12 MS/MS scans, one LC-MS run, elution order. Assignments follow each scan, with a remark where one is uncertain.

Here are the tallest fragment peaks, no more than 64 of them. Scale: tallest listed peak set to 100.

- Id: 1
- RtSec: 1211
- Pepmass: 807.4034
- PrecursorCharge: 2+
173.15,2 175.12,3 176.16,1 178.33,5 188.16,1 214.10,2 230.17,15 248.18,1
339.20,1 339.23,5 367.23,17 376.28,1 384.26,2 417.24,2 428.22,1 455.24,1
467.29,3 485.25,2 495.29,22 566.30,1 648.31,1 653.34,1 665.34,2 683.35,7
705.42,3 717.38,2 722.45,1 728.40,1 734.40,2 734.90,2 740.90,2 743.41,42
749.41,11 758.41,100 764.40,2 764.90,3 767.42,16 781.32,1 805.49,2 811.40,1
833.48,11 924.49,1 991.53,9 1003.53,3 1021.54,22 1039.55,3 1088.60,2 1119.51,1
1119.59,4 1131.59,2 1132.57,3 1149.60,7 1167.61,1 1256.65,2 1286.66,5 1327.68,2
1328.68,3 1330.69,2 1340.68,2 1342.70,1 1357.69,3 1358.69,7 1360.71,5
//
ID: (+229.16)-HQPLQPTGPS(+79.97)SR
ID confidence: toss-up
Other candidates: (+229.16)-HQPLQPTGPSS(+79.97)R, toss-up
Too few site-determining ions to place the modification firmly.
Explained peaks (best match):
m/z 175.12: y1
m/z 230.17: whole tag
m/z 339.20: int QPL
m/z 339.23: a1
m/z 367.23: b1
m/z 428.22: y4-H3PO4
m/z 467.29: a2
m/z 485.25: y5-H3PO4
m/z 495.29: b2
m/z 683.35: y7-H3PO4
m/z 705.42: b4
m/z 758.41: parent-H3PO4^2
m/z 781.32: y7
m/z 805.49: a5
m/z 811.40: y8-H3PO4
m/z 833.48: b5
m/z 924.49: y9-H3PO4
m/z 1021.54: y10-H3PO4
m/z 1088.60: b8
m/z 1119.51: y10
m/z 1149.60: y11-H3PO4

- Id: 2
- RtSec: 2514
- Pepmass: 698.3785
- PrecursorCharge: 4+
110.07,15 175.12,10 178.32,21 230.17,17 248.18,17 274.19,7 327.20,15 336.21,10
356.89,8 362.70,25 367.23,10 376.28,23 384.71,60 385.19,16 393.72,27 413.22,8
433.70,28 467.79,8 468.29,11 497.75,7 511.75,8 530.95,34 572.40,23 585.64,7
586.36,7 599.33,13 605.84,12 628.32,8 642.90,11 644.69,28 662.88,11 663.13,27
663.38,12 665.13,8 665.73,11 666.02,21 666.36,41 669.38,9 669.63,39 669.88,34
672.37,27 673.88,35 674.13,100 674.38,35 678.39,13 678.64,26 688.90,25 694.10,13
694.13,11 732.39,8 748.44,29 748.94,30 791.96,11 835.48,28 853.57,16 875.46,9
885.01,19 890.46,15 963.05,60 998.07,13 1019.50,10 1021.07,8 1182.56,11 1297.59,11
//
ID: (+229.16)-RPT(+79.97)SN(+0.98)GVVSSPNSTSRPALPVK(+229.16)
ID confidence: very likely
Theoretical neutral mass: 2789.4843 Da
Explained peaks:
m/z 230.17: whole tag
m/z 327.20: b4-H3PO4^2
m/z 376.28: y1
m/z 384.71: b5-H3PO4^2
m/z 413.22: b6-H3PO4^2
m/z 433.70: b5^2
m/z 511.75: b7^2
m/z 572.40: y3
m/z 599.33: b10-H3PO4^2
m/z 642.90: y10^2
m/z 673.88: parent-H3PO4^4
m/z 674.13: parent-H3PO4^4 isotope
m/z 674.38: parent-H3PO4^4 2nd isotope
m/z 748.44: y12^2
m/z 748.94: y12^2 isotope
m/z 791.96: y13^2
m/z 835.48: y14^2
m/z 853.57: y6
m/z 885.01: y15^2
m/z 963.05: y17^2

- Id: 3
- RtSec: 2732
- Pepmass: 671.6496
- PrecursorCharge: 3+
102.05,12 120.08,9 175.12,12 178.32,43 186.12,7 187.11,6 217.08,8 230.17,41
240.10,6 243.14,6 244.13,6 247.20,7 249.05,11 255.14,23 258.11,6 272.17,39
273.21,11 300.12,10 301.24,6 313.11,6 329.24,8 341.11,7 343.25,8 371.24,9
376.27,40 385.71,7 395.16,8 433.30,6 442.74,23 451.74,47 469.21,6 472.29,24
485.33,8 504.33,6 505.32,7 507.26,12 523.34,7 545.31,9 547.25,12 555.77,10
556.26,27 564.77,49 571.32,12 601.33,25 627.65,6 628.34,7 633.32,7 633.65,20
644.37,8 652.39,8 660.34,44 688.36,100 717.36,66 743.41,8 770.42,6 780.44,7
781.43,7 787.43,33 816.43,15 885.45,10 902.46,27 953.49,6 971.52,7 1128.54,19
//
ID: (+229.16)-VSQ(+0.98)DGVS(+79.97)QDVSETVPR
ID confidence: very likely
Theoretical neutral mass: 2011.9302 Da
Explained peaks:
m/z 102.05: imm E
m/z 175.12: y1
m/z 186.12: y3^2
m/z 187.11: int VS
m/z 217.08: int SQ(+0.98)
m/z 230.17: whole tag
m/z 255.14: y2-NH3
m/z 272.17: y2
m/z 301.24: a1
m/z 329.24: b1
m/z 371.24: y3
m/z 472.29: y4
m/z 545.31: b3
m/z 601.33: y5
m/z 660.34: b4
m/z 688.36: y6
m/z 717.36: b5
m/z 787.43: y7
m/z 816.43: b6
m/z 885.45: b7-H3PO4
m/z 902.46: y8
m/z 1128.54: b9-H3PO4

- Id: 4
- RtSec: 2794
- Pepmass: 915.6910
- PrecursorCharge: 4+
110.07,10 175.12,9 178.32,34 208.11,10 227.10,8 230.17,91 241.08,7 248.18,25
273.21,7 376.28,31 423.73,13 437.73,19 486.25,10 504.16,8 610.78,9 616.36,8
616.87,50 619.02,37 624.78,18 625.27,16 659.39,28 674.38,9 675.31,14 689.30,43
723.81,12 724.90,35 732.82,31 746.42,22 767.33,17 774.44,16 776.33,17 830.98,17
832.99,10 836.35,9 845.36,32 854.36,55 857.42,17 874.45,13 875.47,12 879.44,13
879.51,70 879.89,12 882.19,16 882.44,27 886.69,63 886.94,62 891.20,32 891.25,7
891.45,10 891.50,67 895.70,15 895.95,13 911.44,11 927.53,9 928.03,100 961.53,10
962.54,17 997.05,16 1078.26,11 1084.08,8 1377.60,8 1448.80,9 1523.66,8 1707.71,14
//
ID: (+229.16)-TREEEPC(+45.99)QQ(+0.98)S(+79.97)SSSPPLVTDK(+229.16)ESPGEK(+229.16)
ID confidence: toss-up
Other candidates: (+229.16)-TREEEPC(+45.99)Q(+0.98)QS(+79.97)SSSPPLVTDK(+229.16)ESPGEK(+229.16), long shot
Explained peaks (best match):
m/z 227.10: int EP
m/z 230.17: whole tag
m/z 376.28: y1
m/z 437.73: b5^2
m/z 486.25: b6^2
m/z 504.16: int EPC(+45.99)Q
m/z 616.36: b3
m/z 616.87: y7^2
m/z 619.02: y13^3
m/z 624.78: b8^2
m/z 659.39: y4
m/z 674.38: y8^2
m/z 689.30: b9^2
m/z 723.81: b10-H3PO4^2
m/z 724.90: y9^2
m/z 746.42: y5
m/z 767.33: b11-H3PO4^2
m/z 774.44: y10^2
m/z 830.98: y11^2
m/z 854.36: b13-H3PO4^2
m/z 857.42: b5-NH3
m/z 874.45: b5
m/z 875.47: y6
m/z 879.51: y12^2
m/z 891.20: parent-H3PO4^4
m/z 891.45: parent-H3PO4^4 isotope
m/z 911.44: parent-NH3^4
m/z 928.03: y13^2
m/z 962.54: y14-H2O^2
m/z 1377.60: b9
m/z 1448.80: y9
m/z 1707.71: b13-H3PO4

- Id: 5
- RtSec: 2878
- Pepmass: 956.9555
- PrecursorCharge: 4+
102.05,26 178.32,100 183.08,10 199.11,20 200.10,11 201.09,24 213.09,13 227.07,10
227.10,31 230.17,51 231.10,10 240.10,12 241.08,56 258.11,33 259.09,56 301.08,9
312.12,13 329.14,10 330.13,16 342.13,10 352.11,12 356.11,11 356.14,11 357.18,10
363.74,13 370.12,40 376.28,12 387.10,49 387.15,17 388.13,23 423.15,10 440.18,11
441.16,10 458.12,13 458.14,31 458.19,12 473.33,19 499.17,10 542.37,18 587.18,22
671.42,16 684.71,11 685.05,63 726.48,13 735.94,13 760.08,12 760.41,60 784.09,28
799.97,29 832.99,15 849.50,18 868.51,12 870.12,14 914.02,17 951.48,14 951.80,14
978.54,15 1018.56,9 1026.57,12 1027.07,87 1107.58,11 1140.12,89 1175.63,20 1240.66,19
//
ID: (+229.16)-EET(+79.97)EQVEEEAQEEEEVQEEEK(+229.16)PRPK(+229.16)
ID confidence: very likely
Theoretical neutral mass: 3823.8133 Da
Peptide ends: one end was not made by the enzyme
Explained peaks:
m/z 102.05: imm E
m/z 230.17: whole tag
m/z 363.74: y4^2
m/z 376.28: y1
m/z 473.33: y2
m/z 542.37: y5^2
m/z 671.42: y7^2
m/z 726.48: y4
m/z 735.94: y8^2
m/z 799.97: y9^2
m/z 849.50: y10^2
m/z 914.02: y11^2
m/z 978.54: y12^2
m/z 1107.58: y14^2

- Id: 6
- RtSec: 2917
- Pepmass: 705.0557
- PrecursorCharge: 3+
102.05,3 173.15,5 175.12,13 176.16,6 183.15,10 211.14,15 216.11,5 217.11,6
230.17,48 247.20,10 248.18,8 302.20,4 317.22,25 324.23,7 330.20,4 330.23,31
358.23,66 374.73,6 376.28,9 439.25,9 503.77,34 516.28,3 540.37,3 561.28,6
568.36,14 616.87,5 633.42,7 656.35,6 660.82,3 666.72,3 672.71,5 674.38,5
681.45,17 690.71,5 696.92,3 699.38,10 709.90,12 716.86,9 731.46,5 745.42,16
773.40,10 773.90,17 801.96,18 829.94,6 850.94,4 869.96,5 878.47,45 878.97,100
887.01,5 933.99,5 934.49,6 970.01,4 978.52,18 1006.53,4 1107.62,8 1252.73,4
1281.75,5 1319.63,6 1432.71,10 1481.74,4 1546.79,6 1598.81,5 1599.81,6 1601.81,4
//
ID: (+229.16)-QPLLLS(-18.01)EDEEDTK(+229.16)R
ID confidence: likely
Other candidates: (+229.16)-QPLLLSE(-18.01)DEEDTK(+229.16)R, long shot
Too few site-determining ions to place the modification firmly.
Explained peaks (best match):
m/z 102.05: imm E
m/z 175.12: y1
m/z 183.15: int PL-CO
m/z 211.14: int PL
m/z 230.17: whole tag
m/z 317.22: y3^2
m/z 324.23: int PLL
m/z 330.23: a1
m/z 358.23: b1
m/z 374.73: y4^2
m/z 439.25: y5^2
m/z 503.77: y6^2
m/z 540.37: a3
m/z 561.28: y7^2
m/z 568.36: b3
m/z 633.42: y3
m/z 681.45: b4
m/z 699.38: parent-NH3^3
m/z 716.86: y10^2
m/z 773.40: y11^2
m/z 773.90: y11^2 isotope
m/z 829.94: y12^2
m/z 869.96: y13-NH3^2
m/z 878.47: y13^2
m/z 1006.53: y6
m/z 1107.62: b8
m/z 1319.63: y9
m/z 1432.71: y10

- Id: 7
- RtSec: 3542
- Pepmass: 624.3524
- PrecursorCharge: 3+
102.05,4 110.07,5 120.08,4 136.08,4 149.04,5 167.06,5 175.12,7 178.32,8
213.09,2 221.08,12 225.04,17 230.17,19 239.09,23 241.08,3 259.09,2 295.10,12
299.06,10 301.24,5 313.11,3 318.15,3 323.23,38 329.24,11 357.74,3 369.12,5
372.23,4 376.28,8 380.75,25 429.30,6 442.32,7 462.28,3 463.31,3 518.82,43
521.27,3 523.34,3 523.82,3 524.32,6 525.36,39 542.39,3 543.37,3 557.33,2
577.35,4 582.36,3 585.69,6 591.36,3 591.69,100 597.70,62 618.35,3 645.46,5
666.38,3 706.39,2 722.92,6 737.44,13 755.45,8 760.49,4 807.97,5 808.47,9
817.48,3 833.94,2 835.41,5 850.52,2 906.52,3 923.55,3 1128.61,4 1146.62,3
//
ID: (+229.16)-VLTPDLY(+79.97)N(+0.98)K(+229.16)LR
ID confidence: very likely
Theoretical neutral mass: 1870.0371 Da
Explained peaks:
m/z 136.08: imm Y
m/z 175.12: y1
m/z 213.09: int PD
m/z 230.17: whole tag
m/z 301.24: a1
m/z 323.23: y3^2
m/z 329.24: b1
m/z 372.23: y4-NH3^2
m/z 380.75: y4^2
m/z 442.32: b2
m/z 525.36: b3-H2O
m/z 543.37: b3
m/z 591.69: parent-H3PO4^3
m/z 618.35: parent-H2O^3
m/z 645.46: y3
m/z 737.44: b5-H2O
m/z 755.45: b5
m/z 760.49: y4
m/z 850.52: b6-H2O

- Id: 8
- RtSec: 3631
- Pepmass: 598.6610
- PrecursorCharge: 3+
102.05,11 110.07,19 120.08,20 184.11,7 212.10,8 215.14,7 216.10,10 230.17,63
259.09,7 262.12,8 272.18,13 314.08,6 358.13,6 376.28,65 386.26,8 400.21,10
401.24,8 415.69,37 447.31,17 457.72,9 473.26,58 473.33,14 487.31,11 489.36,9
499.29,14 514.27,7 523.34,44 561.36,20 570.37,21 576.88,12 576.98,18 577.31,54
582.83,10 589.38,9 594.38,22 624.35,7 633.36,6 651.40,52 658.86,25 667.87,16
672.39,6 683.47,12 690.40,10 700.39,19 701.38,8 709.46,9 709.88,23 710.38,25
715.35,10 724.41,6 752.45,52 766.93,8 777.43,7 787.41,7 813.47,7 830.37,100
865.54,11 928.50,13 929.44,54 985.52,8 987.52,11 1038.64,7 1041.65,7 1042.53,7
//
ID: (+229.16)-GADP(+15.99)EDVITGAFK(+229.16)
ID confidence: likely
Explained peaks:
m/z 102.05: imm E
m/z 120.08: imm F
m/z 215.14: int IT
m/z 230.17: whole tag
m/z 358.13: int DP(+15.99)E
m/z 376.28: y1
m/z 473.26: b3
m/z 523.34: y2
m/z 594.38: y3
m/z 651.40: y4
m/z 715.35: b5
m/z 752.45: y5
m/z 830.37: b6
m/z 865.54: y6
m/z 929.44: b7
m/z 1042.53: b8

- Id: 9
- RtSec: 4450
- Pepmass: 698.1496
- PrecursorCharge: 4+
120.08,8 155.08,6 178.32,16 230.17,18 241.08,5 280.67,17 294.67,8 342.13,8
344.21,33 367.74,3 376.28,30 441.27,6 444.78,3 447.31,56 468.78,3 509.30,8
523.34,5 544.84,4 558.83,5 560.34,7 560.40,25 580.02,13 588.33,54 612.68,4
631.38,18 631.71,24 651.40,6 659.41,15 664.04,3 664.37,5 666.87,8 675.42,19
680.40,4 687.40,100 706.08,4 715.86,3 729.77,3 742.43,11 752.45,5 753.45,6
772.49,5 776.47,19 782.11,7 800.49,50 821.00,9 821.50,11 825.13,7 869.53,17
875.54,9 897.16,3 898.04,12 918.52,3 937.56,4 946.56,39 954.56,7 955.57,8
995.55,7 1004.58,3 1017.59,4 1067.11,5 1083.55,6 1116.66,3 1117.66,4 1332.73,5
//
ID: (+229.16)-NPFVLPGPPK(+229.16)SLEVT(+79.97)N(+0.98)IAK(+229.16)
ID confidence: very likely
Theoretical neutral mass: 2788.5749 Da
Explained peaks:
m/z 120.08: imm F
m/z 155.08: int PG
m/z 230.17: whole tag
m/z 344.21: b1
m/z 376.28: y1
m/z 441.27: b2
m/z 447.31: y2
m/z 560.34: a3
m/z 560.40: y3
m/z 588.33: b3
m/z 612.68: y12^3
m/z 659.41: a4
m/z 664.04: y14^3
m/z 664.37: y14^3 isotope
m/z 675.42: y4
m/z 687.40: b4
m/z 772.49: a5
m/z 800.49: b5
m/z 821.00: y11-H3PO4^2
m/z 821.50: y11-H3PO4^2 isotope
m/z 869.53: y12-H3PO4^2
m/z 898.04: y13-H3PO4^2
m/z 918.52: y12^2
m/z 946.56: y14-H3PO4^2
m/z 954.56: b7
m/z 955.57: b7 isotope
m/z 995.55: y14^2

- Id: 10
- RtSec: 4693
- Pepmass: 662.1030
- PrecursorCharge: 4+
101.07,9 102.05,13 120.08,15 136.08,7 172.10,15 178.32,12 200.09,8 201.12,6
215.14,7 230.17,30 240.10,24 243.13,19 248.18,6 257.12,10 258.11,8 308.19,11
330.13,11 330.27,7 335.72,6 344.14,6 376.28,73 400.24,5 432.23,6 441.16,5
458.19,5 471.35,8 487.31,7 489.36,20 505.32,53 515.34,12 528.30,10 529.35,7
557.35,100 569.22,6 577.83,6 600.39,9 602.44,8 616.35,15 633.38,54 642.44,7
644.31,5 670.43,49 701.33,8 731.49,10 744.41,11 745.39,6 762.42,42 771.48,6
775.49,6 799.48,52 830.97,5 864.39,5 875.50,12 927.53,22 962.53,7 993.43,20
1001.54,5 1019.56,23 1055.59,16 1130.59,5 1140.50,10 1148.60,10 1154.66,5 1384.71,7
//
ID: (+229.16)-VK(+100.02)LEQQVDDLEGSLEQEK(+229.16)
ID confidence: very likely
Theoretical neutral mass: 2644.3849 Da
Explained peaks:
m/z 101.07: imm Q
m/z 102.05: imm E
m/z 201.12: int SL
m/z 215.14: int LE-CO
m/z 230.17: whole tag
m/z 240.10: int EQ-H2O
m/z 243.13: int LE
m/z 257.12: int QQ
m/z 258.11: int EQ
m/z 308.19: y3-H2O^2
m/z 330.13: int VDD
m/z 335.72: b3^2
m/z 344.14: int DDL
m/z 376.28: y1
m/z 400.24: b4^2
m/z 458.19: int QVDD
m/z 487.31: y2-H2O
m/z 505.32: y2
m/z 528.30: b6^2
m/z 529.35: a2
m/z 557.35: b2
m/z 577.83: b7^2
m/z 616.35: y3-NH3
m/z 633.38: y3
m/z 642.44: a3
m/z 670.43: b3
m/z 744.41: y4-H2O
m/z 745.39: y4-NH3
m/z 762.42: y4
m/z 771.48: a4
m/z 799.48: b4
m/z 875.50: y5
m/z 927.53: b5
m/z 962.53: y6
m/z 1001.54: y7-H2O
m/z 1019.56: y7
m/z 1055.59: b6
m/z 1130.59: y8-H2O
m/z 1148.60: y8
m/z 1154.66: b7
m/z 1384.71: b9

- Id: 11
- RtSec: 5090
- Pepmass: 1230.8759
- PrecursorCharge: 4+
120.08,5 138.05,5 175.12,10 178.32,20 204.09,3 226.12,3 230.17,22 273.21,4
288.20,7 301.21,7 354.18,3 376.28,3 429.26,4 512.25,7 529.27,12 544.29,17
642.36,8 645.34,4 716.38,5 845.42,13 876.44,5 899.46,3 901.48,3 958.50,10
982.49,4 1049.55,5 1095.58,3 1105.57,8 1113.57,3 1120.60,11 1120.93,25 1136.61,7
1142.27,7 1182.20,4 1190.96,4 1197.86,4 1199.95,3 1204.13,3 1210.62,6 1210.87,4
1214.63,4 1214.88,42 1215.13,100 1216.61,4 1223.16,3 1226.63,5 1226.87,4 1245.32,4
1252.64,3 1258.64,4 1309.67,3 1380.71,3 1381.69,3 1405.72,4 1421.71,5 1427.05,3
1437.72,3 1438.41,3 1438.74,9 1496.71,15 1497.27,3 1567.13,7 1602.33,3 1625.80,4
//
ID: (+229.16)-AQDTAELFFEDVRLPAN(+0.98)ALLGEENK(+229.16)GFYYLM(+15.99)QELPQER
ID confidence: toss-up
Other candidates: (+229.16)-AQDTAELFFEDVRLPANALLGEEN(+0.98)K(+229.16)GFYYLM(+15.99)QELPQER, long shot; (+229.16)-AQDTAELFFEDVRLPANALLGEENK(+229.16)GFYYLM(+15.99)QELPQER as its M+1 isotope, long shot
Explained peaks (best match):
m/z 120.08: imm F
m/z 175.12: y1
m/z 230.17: whole tag
m/z 273.21: a1
m/z 301.21: b1
m/z 429.26: b2
m/z 512.25: y4-NH3
m/z 529.27: y4
m/z 544.29: b3
m/z 642.36: y5
m/z 645.34: b4
m/z 716.38: b5
m/z 845.42: b6
m/z 876.44: b13^2
m/z 899.46: y7
m/z 958.50: b7
m/z 982.49: y8-CH4SO
m/z 1095.58: y9-CH4SO
m/z 1105.57: b8
m/z 1142.27: y27^3
m/z 1214.63: b20-NH3^2
m/z 1214.88: parent-CH4SO^4
m/z 1215.13: parent-CH4SO^4 isotope
m/z 1226.63: parent-NH3^4
m/z 1226.87: parent-NH3^4 isotope
m/z 1252.64: b9
m/z 1258.64: y10-CH4SO
m/z 1380.71: b23^2
m/z 1381.69: b10
m/z 1421.71: y11-CH4SO
m/z 1427.05: b33^3
m/z 1437.72: b24^2
m/z 1496.71: b11
m/z 1625.80: y13-CH4SO

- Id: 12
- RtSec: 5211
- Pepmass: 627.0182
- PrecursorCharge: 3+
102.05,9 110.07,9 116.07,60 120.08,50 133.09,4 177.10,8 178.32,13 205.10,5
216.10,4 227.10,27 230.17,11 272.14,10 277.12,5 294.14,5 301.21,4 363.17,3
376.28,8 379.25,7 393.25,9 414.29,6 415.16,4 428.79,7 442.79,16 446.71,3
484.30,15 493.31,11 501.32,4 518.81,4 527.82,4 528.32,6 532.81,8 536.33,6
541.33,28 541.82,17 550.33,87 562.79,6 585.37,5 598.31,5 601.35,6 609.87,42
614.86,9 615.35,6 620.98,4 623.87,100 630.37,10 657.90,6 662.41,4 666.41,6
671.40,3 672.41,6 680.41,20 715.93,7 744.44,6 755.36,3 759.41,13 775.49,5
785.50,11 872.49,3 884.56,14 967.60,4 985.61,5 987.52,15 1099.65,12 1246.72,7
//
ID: (+229.16)-LK(+72.02)EIVTNFLAGFEP
ID confidence: toss-up
Explained peaks:
m/z 102.05: imm E
m/z 116.07: y1
m/z 120.08: imm F
m/z 177.10: int GF-CO
m/z 205.10: int GF
m/z 216.10: int TN
m/z 227.10: y2-H2O
m/z 230.17: whole tag
m/z 277.12: int FE
m/z 363.17: int TNF
m/z 393.25: b4^2
m/z 442.79: b5^2
m/z 484.30: b6-H2O^2
m/z 493.31: b6^2
m/z 541.33: b7-H2O^2
m/z 541.82: b7-NH3^2
m/z 550.33: b7^2
m/z 614.86: b8-H2O^2
m/z 615.35: b8-NH3^2
m/z 623.87: b8^2
m/z 671.40: b9-H2O^2
m/z 672.41: b3
m/z 680.41: b9^2
m/z 715.93: b10^2
m/z 744.44: b11^2
m/z 785.50: b4
m/z 884.56: b5
m/z 967.60: b6-H2O
m/z 985.61: b6
m/z 1099.65: b7
m/z 1246.72: b8

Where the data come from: Species of origin: Mus musculus. The sample: strain: C57BL/6J; material: quadriceps muscle; extract: TiO2 phosphopeptide enrichment (acetyl-lysine flow-through); sex: female; mixed groups: young, aged, aged + Corylin, pooled reference. Enzyme: trypsin. The instrument used was Orbitrap Fusion Lumos.